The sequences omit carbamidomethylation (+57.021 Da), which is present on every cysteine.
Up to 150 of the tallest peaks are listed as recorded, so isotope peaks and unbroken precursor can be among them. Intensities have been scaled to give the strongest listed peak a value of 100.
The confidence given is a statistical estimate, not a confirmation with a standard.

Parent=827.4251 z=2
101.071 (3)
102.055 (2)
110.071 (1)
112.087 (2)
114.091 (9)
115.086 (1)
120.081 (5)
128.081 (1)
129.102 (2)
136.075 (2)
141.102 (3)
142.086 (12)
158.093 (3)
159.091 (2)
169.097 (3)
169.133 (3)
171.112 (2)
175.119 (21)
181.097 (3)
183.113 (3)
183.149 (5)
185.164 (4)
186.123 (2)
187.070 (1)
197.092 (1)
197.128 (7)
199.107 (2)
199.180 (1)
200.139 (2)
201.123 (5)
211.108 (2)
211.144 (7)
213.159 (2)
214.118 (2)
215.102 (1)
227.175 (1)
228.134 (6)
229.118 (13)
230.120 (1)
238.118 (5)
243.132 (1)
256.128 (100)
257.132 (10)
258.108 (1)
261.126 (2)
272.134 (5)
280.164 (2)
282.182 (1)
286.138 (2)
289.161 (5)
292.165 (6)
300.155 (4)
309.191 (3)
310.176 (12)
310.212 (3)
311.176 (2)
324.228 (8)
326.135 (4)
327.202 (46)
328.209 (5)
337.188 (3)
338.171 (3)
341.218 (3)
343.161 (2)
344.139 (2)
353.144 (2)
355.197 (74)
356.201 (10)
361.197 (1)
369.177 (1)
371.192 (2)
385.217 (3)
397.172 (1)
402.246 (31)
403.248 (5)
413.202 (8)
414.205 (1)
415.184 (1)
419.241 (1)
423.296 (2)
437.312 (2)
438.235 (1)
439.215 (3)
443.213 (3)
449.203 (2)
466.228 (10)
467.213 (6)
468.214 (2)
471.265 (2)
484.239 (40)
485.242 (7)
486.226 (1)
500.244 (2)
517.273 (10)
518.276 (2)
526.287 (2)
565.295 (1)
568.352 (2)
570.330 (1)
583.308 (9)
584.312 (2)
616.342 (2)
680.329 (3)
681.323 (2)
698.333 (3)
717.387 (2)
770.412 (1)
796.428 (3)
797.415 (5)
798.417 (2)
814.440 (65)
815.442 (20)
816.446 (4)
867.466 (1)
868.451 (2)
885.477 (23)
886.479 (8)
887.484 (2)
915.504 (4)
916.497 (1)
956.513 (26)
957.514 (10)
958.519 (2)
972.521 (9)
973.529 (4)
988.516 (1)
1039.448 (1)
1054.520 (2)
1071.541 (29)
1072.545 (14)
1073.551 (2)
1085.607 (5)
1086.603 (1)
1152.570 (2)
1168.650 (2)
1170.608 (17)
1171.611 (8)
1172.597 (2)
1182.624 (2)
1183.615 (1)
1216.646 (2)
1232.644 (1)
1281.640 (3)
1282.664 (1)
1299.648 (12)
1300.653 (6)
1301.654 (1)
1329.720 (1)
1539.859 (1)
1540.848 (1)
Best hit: [+27.9949]-LNVEVDAAPTVDLNR [0.85]
Modifications: formylation on the N-terminus; Calculated mass: 1652.8370 Da; Error: -0.8 ppm; Matched intensity: 82%; Cleavages seen: 14 of 14; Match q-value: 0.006; Precursor neutral mass: 1652.836 Da; Order not shown by the fragments: none
Labelled peaks:
102.055	imm. E
112.087	imm. R-NH3
114.091	a1
141.102	internal AP-CO
142.086	b1
158.093	y1-NH3
169.097	internal AP
171.112	internal PT-CO
175.119	y1
181.097	internal PT-H2O
183.113	internal TV-H2O
186.123	internal NV-CO
187.070	internal DA
199.107	internal PT
201.123	internal TV
211.108	internal VE-H2O
214.118	internal NV
215.102	internal VD
228.134	a2
229.118	internal VE
230.120	internal VE 13C
238.118	b2-H2O
256.128	b2
257.132	b2 13C
258.108	internal DAA
272.134	y2-NH3
286.138	internal VDA
289.161	y2
327.202	a3
328.209	a3 13C
337.188	b3-H2O
338.171	b3-NH3
343.161	internal NVE
355.197	b3
356.201	b3 13C
385.217	y3-NH3
402.246	y3
403.248	y3 13C
413.202	internal PTVD
414.205	internal PTVD 13C
415.184	internal EVDA
443.213	internal VEVD
466.228	b4-H2O
467.213	b4-NH3
468.214	b4-NH3 13C
484.239	b4
485.242	b4 13C
500.244	y4-NH3
517.273	y4
518.276	y4 13C
526.287	internal PTVDL
565.295	b5-H2O
583.308	b5
584.312	b5 13C
616.342	y5
680.329	b6-H2O
698.333	b6
717.387	y6
796.428	y7-H2O
797.415	y7-NH3
798.417	y7-NH3 13C
814.440	y7
815.442	y7 13C
816.446	y7 13C2
867.466	y8-H2O
868.451	y8-NH3
885.477	y8
886.479	y8 13C
887.484	y8 13C2
956.513	y9
957.514	y9 13C
958.519	y9 13C2
1054.520	y10-NH3
1071.541	y10
1072.545	y10 13C
1073.551	y10 13C2
1170.608	y11
1171.611	y11 13C
1281.640	y12-H2O
1299.648	y12
1300.653	y12 13C
1301.654	y12 13C2

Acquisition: For digestion, trypsin was used. What were the spectra measured on? Q Exactive.